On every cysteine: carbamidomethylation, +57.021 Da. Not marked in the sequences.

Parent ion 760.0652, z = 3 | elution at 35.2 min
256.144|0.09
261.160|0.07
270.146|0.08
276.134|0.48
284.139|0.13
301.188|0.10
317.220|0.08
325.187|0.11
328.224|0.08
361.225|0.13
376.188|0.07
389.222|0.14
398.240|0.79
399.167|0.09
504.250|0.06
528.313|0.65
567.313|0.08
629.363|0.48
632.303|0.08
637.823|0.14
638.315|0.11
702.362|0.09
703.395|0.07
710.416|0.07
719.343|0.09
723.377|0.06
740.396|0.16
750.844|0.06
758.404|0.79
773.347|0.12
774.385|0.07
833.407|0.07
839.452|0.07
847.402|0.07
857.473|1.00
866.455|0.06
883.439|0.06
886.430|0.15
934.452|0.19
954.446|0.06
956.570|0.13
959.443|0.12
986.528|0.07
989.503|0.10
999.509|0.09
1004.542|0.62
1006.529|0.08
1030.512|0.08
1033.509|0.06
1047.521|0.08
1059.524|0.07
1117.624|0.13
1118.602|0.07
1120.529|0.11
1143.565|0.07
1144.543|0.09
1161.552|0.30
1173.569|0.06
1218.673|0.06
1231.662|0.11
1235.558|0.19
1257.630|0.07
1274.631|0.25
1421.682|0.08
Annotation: y8 at 857.473; y7 at 758.404; y5 at 528.313; y9 at 1004.542; y6 at 629.363; b3 at 276.134; b11 at 1161.552; b12 at 1274.631; y7-H2O at 740.396; b4 at 389.222; a4 at 361.225; y10 at 1117.624; y11 at 1231.662; internal PNI at 325.187; b7 at 719.343; y5-NH3^2+ at 256.144; b11-NH3 at 1144.543; b10 at 1047.521; b6 at 632.303; b13 at 1421.682; y3 at 317.220; internal FID at 376.188; b11-H2O at 1143.565; y8-H2O at 839.452; internal FI at 261.160; y9-H2O at 986.528; b12-NH3 at 1257.630; b8 at 847.402; b5 at 504.250
What it could be:
#1 GAFIDQSQSLNLFVETPNIGK | 99%
Modified residues: none; Formula: C102H160N26O33; Monoisotopic mass: 2277.1641 Da; Error: +4.2 ppm; Explained intensity: 62%; Cleavages seen: 14 of 20; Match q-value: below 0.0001

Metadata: The sample comes from Myxococcus xanthus DK 1622. Conditions of this sample: strain: DK1622 background; material: cells. Proteins were proteolysed with trypsin. Instrument and fragmentation method: Orbitrap Exploris 480, HCD.